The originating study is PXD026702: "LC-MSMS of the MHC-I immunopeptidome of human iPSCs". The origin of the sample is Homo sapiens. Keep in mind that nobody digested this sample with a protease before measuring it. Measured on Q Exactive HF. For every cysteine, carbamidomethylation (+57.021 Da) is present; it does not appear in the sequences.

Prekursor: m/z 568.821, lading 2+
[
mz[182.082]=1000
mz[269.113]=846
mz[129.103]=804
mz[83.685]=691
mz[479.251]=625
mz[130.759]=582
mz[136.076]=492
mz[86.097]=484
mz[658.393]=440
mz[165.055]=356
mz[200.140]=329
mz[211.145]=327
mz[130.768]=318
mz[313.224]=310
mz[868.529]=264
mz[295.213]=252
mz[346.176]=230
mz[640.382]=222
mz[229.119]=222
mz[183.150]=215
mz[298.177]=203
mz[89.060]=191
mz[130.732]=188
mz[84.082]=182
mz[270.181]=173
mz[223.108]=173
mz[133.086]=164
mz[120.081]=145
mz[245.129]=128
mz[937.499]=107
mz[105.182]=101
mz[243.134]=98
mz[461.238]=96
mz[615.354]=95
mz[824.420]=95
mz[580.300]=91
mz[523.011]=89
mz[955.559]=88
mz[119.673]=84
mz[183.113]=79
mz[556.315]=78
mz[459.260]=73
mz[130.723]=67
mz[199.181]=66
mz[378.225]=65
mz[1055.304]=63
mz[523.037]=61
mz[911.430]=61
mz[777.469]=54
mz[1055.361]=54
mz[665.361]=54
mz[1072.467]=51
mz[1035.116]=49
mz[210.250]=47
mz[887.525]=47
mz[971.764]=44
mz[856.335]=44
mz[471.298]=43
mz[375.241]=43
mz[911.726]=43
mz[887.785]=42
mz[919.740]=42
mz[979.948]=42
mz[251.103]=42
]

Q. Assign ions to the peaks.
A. 182.08 -> y1+ | 269.11 -> y2+ | 479.25 -> y4+ | 580.30 -> y5+ | 824.42 -> y7+ | 937.50 -> y8+ | 200.14 -> b2+ | 313.22 -> b3+ | 658.39 -> b6+ | 378.23 -> b7++ | 868.53 -> b8+ | 955.56 -> b9+ | 251.10 -> y2-H2O+ | 461.24 -> y4-H2O+ | 183.11 -> b2-NH3+ | 295.21 -> b3-H2O+ | 640.38 -> b6-H2O+ | 183.15 -> int. LP-CO | 211.15 -> int. LP | 245.13 -> int. PF | 298.18 -> int. PLS | 346.18 -> int. PFT | 459.26 -> int. LPFT | 556.32 -> int. PFTPL | 84.08 -> imm. K-NH3 | 86.10 -> imm. L/I | 120.08 -> imm. F | 136.08 -> imm. Y

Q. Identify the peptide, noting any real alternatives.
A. AKLPFTPLSY, 99%

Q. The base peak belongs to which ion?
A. The ion y1+ accounts for m/z 182.082: the last residue (Y), charge 1+.